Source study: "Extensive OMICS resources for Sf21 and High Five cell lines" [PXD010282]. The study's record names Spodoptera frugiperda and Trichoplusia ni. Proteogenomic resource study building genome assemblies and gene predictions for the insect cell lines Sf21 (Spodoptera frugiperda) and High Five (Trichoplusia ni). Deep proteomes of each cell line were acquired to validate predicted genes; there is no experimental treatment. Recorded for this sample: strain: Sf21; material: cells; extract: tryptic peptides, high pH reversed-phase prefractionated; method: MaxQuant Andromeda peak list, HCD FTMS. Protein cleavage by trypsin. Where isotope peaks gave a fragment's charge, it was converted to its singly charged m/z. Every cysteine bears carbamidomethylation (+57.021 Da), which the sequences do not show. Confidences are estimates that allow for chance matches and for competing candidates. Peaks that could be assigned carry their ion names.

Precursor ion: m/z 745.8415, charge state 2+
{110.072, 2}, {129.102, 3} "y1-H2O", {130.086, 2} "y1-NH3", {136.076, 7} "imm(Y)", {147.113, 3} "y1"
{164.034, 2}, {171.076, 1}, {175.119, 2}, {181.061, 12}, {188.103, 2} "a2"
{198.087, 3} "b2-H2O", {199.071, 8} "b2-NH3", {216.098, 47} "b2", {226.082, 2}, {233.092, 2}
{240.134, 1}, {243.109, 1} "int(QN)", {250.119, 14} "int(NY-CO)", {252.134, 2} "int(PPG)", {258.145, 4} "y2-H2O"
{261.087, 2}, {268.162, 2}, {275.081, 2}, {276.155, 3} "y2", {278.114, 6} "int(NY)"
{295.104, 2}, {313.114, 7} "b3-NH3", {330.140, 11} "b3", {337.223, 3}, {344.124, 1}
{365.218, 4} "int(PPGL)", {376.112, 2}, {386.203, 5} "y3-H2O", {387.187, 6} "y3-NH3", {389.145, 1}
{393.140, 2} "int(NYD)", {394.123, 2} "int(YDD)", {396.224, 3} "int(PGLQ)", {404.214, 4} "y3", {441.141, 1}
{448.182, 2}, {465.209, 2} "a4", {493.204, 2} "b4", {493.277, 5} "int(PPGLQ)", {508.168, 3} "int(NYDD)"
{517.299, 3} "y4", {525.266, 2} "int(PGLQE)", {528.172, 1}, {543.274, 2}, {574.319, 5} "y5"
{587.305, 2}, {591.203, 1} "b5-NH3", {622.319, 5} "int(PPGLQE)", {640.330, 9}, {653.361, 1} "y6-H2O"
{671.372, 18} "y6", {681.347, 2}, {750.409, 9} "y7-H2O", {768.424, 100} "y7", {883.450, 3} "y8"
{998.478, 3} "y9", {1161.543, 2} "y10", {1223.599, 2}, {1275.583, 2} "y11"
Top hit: SQNYDDPPGLQEK
Chance of being right: 99%
Runners-up: none found
Modifications: none
Monoisotopic mass: 1489.6685 Da
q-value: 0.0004
Precursor neutral mass: 1489.668 Da
Order not shown by the fragments: S1-Q2